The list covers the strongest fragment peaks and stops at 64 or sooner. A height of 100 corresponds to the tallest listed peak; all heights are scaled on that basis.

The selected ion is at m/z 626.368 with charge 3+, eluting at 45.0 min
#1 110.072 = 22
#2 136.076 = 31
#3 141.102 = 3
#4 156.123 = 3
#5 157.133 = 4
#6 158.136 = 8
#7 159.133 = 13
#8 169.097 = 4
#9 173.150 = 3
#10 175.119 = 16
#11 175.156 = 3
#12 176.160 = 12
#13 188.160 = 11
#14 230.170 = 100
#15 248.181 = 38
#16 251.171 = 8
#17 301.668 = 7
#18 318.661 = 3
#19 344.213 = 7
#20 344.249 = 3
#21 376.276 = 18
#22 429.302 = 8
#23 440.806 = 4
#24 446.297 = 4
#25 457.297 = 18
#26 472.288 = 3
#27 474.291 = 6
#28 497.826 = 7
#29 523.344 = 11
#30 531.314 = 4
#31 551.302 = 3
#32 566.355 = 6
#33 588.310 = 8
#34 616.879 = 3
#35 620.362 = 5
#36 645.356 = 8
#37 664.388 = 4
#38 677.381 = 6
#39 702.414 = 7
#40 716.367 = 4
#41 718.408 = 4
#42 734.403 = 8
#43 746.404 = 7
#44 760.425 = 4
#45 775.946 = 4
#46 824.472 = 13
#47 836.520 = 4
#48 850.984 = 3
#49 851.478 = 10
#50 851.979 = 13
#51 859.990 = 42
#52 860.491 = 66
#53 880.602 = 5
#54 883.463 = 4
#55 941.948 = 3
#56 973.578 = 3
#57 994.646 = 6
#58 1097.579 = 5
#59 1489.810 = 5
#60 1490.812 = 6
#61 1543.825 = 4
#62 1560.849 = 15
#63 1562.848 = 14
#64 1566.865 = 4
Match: [+229.1629]-PFGNTHNK[+229.1629]FK[+229.1629] [99%]
Elemental formula: C79[13C]12H140N19[15N]3O20
Monoisotopic mass: 1876.0928 Da
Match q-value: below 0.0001
Source protein: Creatine kinase M-type (CKM, F7BR99)
Position in protein: 2-11
Organism: Equus caballus
Observed mass: 1876.082 Da
Order not fixed by the main ion series: none
Annotation:
#1 110.072 = 22 = imm(H)
#2 136.076 = 31 = ?
#3 141.102 = 3 = ?
#4 156.123 = 3 = ?
#5 157.133 = 4 = ?
#6 158.136 = 8 = ?
#7 159.133 = 13 = ?
#8 169.097 = 4 = ?
#9 173.150 = 3 = ?
#10 175.119 = 16 = ?
#11 175.156 = 3 = ?
#12 176.160 = 12 = ?
#13 188.160 = 11 = ?
#14 230.170 = 100 = whole tag
#15 248.181 = 38 = ?
#16 251.171 = 8 = ?
#17 301.668 = 7 = ?
#18 318.661 = 3 = ?
#19 344.213 = 7 = ?
#20 344.249 = 3 = ?
#21 376.276 = 18 = y(1)
#22 429.302 = 8 = ?
#23 440.806 = 4 = y(3)++
#24 446.297 = 4 = a(2)
#25 457.297 = 18 = ?
#26 472.288 = 3 = ?
#27 474.291 = 6 = b(2)
#28 497.826 = 7 = y(4)++
#29 523.344 = 11 = y(2)
#30 531.314 = 4 = b(3)
#31 551.302 = 3 = ?
#32 566.355 = 6 = y(5)++
#33 588.310 = 8 = ?
#34 616.879 = 3 = y(6)++
#35 620.362 = 5 = p-H2O+++
#36 645.356 = 8 = b(4)
#37 664.388 = 4 = ?
#38 677.381 = 6 = ?
#39 702.414 = 7 = y(8)++
#40 716.367 = 4 = ?
#41 718.408 = 4 = a(5)
#42 734.403 = 8 = ?
#43 746.404 = 7 = b(5)
#44 760.425 = 4 = ?
#45 775.946 = 4 = y(9)++
#46 824.472 = 13 = ?
#47 836.520 = 4 = ?
#48 850.984 = 3 = ?
#49 851.478 = 10 = ?
#50 851.979 = 13 = ?
#51 859.990 = 42 = ?
#52 860.491 = 66 = ?
#53 880.602 = 5 = y(3)
#54 883.463 = 4 = b(6)
#55 941.948 = 3 = ?
#56 973.578 = 3 = ?
#57 994.646 = 6 = y(4)
#58 1097.579 = 5 = ?
#59 1489.810 = 5 = ?
#60 1490.812 = 6 = ?
#61 1543.825 = 4 = ?
#62 1560.849 = 15 = ?
#63 1562.848 = 14 = ?
#64 1566.865 = 4 = ?

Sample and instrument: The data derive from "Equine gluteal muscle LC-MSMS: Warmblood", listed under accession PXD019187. Derived from Equus caballus. The study asks which molecular changes drive myofibrillar myopathy (MFM) in Warmblood horses. Gluteus medius biopsies from 5 MFM and 4 control Warmblood horses were profiled by TMT10 quantitative proteomics alongside a separate mRNA-seq dataset. Experimental condition: strain: Warmblood; material: gluteus medius muscle; mixed groups: myofibrillar myopathy and control horses in one TMT10 set; extract: RIPA buffer protein extract, tryptic peptides. Digestion of the proteins employed trypsin. The measurements were made on Q Exactive HF.